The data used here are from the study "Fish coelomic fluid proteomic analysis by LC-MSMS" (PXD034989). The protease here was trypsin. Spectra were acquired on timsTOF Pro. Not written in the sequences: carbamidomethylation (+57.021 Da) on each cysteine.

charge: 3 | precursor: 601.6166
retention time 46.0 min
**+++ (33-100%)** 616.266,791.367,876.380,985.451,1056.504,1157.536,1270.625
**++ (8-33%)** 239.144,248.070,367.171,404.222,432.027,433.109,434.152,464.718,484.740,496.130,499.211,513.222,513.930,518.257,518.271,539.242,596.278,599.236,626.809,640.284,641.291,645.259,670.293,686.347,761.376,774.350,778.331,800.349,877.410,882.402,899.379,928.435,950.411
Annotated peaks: 248.07 (b2), 367.17 (internal-TAGH), 434.15 (b3), 464.72 (y7++), 518.26 (y4), 626.81 (y11-H2O++), 774.35 (y6-NH3), 791.37 (y6), 928.44 (y7), 985.45 (y8), 1056.50 (y9), 1157.54 (y10), 1270.63 (y11)
Possible peptides:
* SCWVLTAGHCIEQNK [high]
Modifications: only the fixed ones; Formula: C76H119N23O24S2; Mass error: +2.2 ppm; Share of listed intensity explained: 36%; Bonds covered: 9 of 14; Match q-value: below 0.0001; From protein: trypsin (habp2, A0A8D0D7H9); Protein positions: 424-438; Residues the ladder does not order: S1-C2, C10-I11, E12-K15